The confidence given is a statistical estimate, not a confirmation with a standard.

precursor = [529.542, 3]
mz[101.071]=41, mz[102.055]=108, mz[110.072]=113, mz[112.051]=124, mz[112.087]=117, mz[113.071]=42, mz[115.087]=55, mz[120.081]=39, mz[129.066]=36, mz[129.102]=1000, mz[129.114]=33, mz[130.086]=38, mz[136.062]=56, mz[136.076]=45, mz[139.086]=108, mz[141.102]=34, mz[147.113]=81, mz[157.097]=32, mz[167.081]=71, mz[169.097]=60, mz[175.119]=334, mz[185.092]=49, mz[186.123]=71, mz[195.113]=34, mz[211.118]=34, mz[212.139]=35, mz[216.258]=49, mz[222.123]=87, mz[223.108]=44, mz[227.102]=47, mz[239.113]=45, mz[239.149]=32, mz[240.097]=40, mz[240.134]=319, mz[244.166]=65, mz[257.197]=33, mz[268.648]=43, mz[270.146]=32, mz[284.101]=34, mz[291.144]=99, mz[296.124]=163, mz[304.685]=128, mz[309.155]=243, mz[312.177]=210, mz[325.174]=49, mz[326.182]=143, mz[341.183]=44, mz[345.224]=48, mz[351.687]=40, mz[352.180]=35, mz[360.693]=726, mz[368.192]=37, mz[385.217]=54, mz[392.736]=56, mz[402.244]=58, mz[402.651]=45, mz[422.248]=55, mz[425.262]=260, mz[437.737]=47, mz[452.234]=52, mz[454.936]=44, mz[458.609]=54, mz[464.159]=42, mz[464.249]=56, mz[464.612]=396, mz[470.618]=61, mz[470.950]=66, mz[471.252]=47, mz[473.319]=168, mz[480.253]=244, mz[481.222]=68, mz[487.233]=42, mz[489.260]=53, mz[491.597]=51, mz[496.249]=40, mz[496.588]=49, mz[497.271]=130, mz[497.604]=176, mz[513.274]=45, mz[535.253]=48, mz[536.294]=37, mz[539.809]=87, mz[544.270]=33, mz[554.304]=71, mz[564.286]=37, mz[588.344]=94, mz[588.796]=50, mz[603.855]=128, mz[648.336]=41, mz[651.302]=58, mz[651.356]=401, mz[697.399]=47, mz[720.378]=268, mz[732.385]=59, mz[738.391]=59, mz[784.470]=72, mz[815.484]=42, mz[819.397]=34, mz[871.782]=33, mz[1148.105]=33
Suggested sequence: unassigned

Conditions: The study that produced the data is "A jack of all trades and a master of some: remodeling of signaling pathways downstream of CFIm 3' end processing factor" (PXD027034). The material is from Homo sapiens. Experimental condition: material: cultured cells (cell line). MS/MS acquired on Q Exactive HF.